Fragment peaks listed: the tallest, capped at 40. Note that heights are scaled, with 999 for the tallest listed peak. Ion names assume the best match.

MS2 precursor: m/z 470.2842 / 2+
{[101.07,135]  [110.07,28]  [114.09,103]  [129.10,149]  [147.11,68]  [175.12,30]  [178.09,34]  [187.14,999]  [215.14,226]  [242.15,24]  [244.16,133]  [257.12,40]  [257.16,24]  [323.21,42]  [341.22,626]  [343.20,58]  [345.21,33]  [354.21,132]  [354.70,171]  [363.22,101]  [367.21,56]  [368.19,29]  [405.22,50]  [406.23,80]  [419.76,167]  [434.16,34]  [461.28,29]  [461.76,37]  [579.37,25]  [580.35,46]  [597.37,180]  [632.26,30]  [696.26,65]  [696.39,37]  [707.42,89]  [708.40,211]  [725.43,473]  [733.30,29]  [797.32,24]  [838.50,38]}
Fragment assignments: imm(Q) = 101.07; y1-H2O = 129.10; y1 = 147.11; a2 = 187.14; b2 = 215.14; internal-LQ = 242.15; y2 = 244.16; internal-QQ = 257.12; internal-QK = 257.16; y3-H2O = 323.21; y3 = 341.22; b3 = 343.20; internal-QKP = 354.21; y6-NH3++ = 354.70; y6++ = 363.22; y7++ = 419.76; prec-H2O++ = 461.28; prec-NH3++ = 461.76; y5-NH3 = 580.35; y5 = 597.37; b6 = 696.39; y6-NH3 = 708.40; y6 = 725.43; y7 = 838.50
Putative peptide: TLQQKPPK
Confidence: 99%
Close rivals: -
Calculated mass: 938.5549 Da | Matched intensity: 85% | Bonds covered: 6 of 7 | From protein: RasGAP-activating-like protein 1 (RASAL1, O95294) | Location: 221-228 | Organism: Homo sapiens | Order not fixed by the main ion series: Q4-K5

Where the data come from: The biological material was derived from Homo sapiens. Cleavage enzyme: trypsin. Peptide fragmentation: HCD.